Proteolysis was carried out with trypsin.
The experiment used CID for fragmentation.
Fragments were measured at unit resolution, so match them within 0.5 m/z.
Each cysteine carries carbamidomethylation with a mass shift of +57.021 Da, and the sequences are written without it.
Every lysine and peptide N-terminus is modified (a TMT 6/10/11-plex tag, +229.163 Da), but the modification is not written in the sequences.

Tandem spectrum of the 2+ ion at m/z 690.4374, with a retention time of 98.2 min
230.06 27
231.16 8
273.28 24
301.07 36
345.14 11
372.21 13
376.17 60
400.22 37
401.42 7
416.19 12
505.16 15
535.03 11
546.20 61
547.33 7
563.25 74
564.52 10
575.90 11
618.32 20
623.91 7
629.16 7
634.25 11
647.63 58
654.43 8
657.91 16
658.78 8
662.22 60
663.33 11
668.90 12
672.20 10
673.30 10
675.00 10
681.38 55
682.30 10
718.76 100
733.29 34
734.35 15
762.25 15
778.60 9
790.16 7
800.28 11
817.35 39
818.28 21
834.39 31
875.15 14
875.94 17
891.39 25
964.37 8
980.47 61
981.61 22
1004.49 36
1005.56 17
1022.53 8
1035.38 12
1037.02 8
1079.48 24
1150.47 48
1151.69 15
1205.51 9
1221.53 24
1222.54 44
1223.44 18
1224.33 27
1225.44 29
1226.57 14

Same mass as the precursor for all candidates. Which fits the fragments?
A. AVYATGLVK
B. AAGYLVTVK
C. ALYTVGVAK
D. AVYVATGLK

AVYVATGLK, listed as D. Per candidate, the matched b and y ions number 9 for A, 8 for B, 6 for C and 15 for D.

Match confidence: 0.99
Labelled peaks:
b3	563.25
y7	980.47
y3	546.20
y1	376.17
b4	662.22
parent-H2O^2	681.38
y6	817.35
b2	400.22
b1	301.07
b8	1004.49
b5	733.29
b6	834.39
b7	891.39
y8	1079.48
y7 13C	981.61
y6 13C	818.28
b8 13C	1005.56
b5 13C	734.35
a2	372.21
b4 13C	663.33
y3 13C	547.33
y4-H2O	629.16
b2 13C	401.42